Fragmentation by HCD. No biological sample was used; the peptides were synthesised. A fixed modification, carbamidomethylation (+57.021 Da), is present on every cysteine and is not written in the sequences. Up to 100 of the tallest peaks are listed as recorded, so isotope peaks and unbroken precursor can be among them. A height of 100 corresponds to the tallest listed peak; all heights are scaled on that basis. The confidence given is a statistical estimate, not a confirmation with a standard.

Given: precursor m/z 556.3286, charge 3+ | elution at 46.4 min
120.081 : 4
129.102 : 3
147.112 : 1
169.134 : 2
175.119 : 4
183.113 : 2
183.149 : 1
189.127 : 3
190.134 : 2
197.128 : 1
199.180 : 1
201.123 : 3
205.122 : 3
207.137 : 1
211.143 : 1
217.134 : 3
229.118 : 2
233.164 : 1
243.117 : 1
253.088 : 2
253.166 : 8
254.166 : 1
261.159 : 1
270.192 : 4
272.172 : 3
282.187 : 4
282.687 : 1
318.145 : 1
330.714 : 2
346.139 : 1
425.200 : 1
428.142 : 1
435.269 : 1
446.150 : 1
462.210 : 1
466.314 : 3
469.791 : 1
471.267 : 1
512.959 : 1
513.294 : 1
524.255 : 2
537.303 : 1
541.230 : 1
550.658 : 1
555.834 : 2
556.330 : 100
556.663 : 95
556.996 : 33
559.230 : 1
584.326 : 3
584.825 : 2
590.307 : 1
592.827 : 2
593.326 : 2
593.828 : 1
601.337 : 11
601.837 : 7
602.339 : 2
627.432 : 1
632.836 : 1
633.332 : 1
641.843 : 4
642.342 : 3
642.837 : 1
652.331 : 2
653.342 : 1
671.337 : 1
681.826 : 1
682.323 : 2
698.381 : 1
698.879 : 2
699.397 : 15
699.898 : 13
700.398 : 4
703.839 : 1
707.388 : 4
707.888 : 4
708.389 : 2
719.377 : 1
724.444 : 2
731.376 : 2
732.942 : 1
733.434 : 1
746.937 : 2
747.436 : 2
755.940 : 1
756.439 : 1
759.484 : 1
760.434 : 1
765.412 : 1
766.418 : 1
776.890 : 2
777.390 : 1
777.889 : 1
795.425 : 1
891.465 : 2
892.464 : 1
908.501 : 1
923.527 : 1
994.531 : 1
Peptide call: LRPVPPVMWRLFR, probability 99%
Modified residues: none
Molecular formula: C80H127N23O14S
Intensity explained: 75%
Bond coverage: 7 of 12
Neutral mass: 1665.964 Da
Annotation:
| m/z | ion |
|---|---|
| 120.081 | Imm-F |
| 175.119 | y1 |
| 253.166 | b2-NH3 |
| 254.166 | b2-NH3 isotope |
| 270.192 | b2 |
| 282.187 | b5(2+) |
| 282.687 | b5(2+) isotope |
| 330.714 | b6(2+) |
| 435.269 | y3 |
| 466.314 | b4 |
| 550.658 | precursor-NH3(3+) |
| 556.330 | precursor(3+) |
| 556.663 | precursor(3+) isotope |
| 556.996 | precursor(3+) 2nd isotope |
| 592.827 | y9-NH3(2+) |
| 593.326 | y9-NH3(2+) isotope |
| 593.828 | y9-NH3(2+) 2nd isotope |
| 601.337 | y9(2+) |
| 601.837 | y9(2+) isotope |
| 602.339 | y9(2+) 2nd isotope |
| 699.397 | y11(2+) |
| 699.898 | y11(2+) isotope |
| 700.398 | y11(2+) 2nd isotope |
| 746.937 | b12(2+) |
| 747.436 | b12(2+) isotope |
| 759.484 | b7 |
| 760.434 | y5-NH3 |
| 891.465 | y6-NH3 |
| 892.464 | y6-NH3 isotope |
| 908.501 | y6 |